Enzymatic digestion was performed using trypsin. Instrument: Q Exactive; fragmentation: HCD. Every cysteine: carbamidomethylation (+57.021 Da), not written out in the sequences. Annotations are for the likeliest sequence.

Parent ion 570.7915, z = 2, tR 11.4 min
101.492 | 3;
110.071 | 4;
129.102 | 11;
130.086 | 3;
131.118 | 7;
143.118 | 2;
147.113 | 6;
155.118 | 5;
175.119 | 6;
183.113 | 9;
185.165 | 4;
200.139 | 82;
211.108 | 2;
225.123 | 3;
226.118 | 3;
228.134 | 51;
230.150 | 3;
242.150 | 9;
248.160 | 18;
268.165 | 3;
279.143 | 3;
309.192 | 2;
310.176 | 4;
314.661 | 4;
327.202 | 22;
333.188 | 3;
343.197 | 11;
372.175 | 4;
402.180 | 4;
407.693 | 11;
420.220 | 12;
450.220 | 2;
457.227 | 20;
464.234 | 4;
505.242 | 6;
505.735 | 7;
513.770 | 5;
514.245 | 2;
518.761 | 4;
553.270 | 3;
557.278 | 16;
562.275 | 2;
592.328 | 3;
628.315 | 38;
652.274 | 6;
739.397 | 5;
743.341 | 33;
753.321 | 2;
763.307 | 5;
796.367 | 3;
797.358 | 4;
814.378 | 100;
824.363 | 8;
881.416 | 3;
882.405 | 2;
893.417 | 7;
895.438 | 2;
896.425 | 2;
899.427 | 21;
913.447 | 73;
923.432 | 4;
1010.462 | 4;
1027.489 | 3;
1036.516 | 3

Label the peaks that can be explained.
y1 +K (147.113), y2 +T (248.160), y4 +TD (464.234), y5 +K (592.328), y6 +F (739.397), y7 +C (899.427), y7^2 (450.220), y8 +Q (1027.489), y8^2 (514.245), b2 +IQ (242.150), b3 +C (402.180), b7 (893.417), y1-18 (129.102), y1-17 (130.086), y2-18 (230.150), y7-18 (881.416), y7-17 (882.405), y8-17 (1010.462), y8-18^2 (505.242), y8-17^2 (505.735), b2-17 (225.123), parent-17^2 (562.275)

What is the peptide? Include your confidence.
IQCFKTDTK, 99%

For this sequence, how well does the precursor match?
The expected m/z is 570.7895, making the error +3.5 ppm.

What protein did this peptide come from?
Peptidyl-glycine alpha-amidating monooxygenase (PAM, P19021), residues 708 to 716.